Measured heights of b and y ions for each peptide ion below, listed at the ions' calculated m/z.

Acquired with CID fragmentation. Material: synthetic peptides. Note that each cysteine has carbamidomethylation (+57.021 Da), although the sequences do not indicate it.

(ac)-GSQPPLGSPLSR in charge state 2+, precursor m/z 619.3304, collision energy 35
308.674 2 (y6^2+)
315.130 3 (b3)
412.183 3 (b4)
462.269 100 (y9^2+)
472.288 7 (y4)
526.298 2 (y10^2+)
559.320 3 (y5)
569.814 3 (y11^2+)
679.341 2 (b7)
766.373 3 (b8)
826.478 5 (y8)
923.531 23 (y9)

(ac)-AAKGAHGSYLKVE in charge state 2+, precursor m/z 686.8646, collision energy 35
247.129 2 (y2)
370.208 1 (b4)
375.224 6 (y3)
441.246 3 (b5)
443.214 4 (b9^2+)
488.308 3 (y4)
499.756 2 (b10^2+)
530.775 3 (y10^2+)
563.804 36 (b11^2+)
578.305 13 (b6)
594.822 8 (y11^2+)
613.338 100 (b12^2+)
630.341 6 (y12^2+)
635.326 3 (b7)
651.371 2 (y5)
722.358 3 (b8)
738.403 1 (y6)
795.425 7 (y7)
885.421 8 (b9)
932.484 7 (y8)
998.505 29 (b10)
1003.521 2 (y9)
1060.542 9 (y10)
1126.600 5 (b11)

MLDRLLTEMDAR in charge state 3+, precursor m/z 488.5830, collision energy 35
175.119 9 (y1)
245.132 14 (b2)
246.156 56 (y2)
258.634 1 (b4^2+)
311.137 2 (y5^2+)
315.176 5 (b5^2+)
360.159 3 (b3)
361.183 41 (y3)
371.718 17 (b6^2+)
418.203 2 (y7^2+)
422.241 17 (b7^2+)
474.745 3 (y8^2+)
492.223 5 (y4)
516.260 2 (b4)
552.283 8 (b9^2+)
609.797 100 (b10^2+)
621.266 25 (y5)
629.344 13 (b5)
645.315 2 (b11^2+)
666.851 82 (y11^2+)
722.314 36 (y6)
742.428 28 (b6)
835.398 1 (y7)
843.476 8 (b7)
972.518 5 (b8)

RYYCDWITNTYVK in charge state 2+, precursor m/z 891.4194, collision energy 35
320.172 2 (b2)
409.245 10 (y3)
472.690 4 (b6^2+)
483.235 4 (b3)
510.292 8 (y4)
512.777 5 (y8^2+)
570.290 1 (y9^2+)
579.755 6 (b8^2+)
624.335 8 (y5)
643.266 7 (b4)
650.306 2 (y10^2+)
687.301 44 (b10^2+)
725.383 29 (y6)
731.837 2 (y11^2+)
758.293 100 (b5)
768.832 5 (b11^2+)
813.369 1 (y12^2+)
818.367 12 (b12^2+)
838.467 15 (y7)
944.372 14 (b6)
1024.546 44 (y8)
1057.456 44 (b7)
1139.573 4 (y9)
1158.504 13 (b8)
1272.547 8 (b9)
1373.594 7 (b10)
1536.658 8 (b11)
1635.726 4 (b12)

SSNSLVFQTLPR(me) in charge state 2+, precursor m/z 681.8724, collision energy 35
286.187 47 (y2)
289.114 1 (b3)
376.146 4 (b4)
399.271 19 (y3)
489.230 11 (b5)
500.319 22 (y4)
588.299 21 (b6)
594.840 3 (y10^2+)
628.378 24 (y5)
638.356 2 (y11^2+)
735.367 5 (b7)
775.446 100 (y6)
863.426 7 (b8)
874.515 79 (y7)
964.473 9 (b9)
987.599 15 (y8)
1074.631 9 (y9)
1077.557 28 (b10)
1174.610 2 (b11)

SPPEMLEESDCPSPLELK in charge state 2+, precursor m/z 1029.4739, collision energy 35
389.239 8 (y3)
411.187 8 (b4)
502.324 3 (y4)
542.228 18 (b5)
573.279 3 (y10^2+)
599.376 43 (y5)
637.800 9 (y11^2+)
655.312 26 (b6)
686.408 17 (y6)
702.322 11 (y12^2+)
758.864 8 (y13^2+)
783.461 91 (y7)
784.355 69 (b7)
824.384 3 (y14^2+)
888.905 8 (y15^2+)
913.397 60 (b8)
937.432 89 (y16^2+)
943.492 71 (y8)
985.958 46 (y17^2+)
1000.429 29 (b9)
1058.519 38 (y9)
1115.456 54 (b10)
1145.551 75 (y10)
1274.593 78 (y11)
1275.487 85 (b11)
1372.540 3 (b12)
1403.636 100 (y12)
1459.572 28 (b13)
1516.720 26 (y13)
1556.624 5 (b14)
1647.760 14 (y14)
1669.708 14 (b15)
1776.803 3 (y15)
1798.751 15 (b16)
1873.856 20 (y16)
1911.835 12 (b17)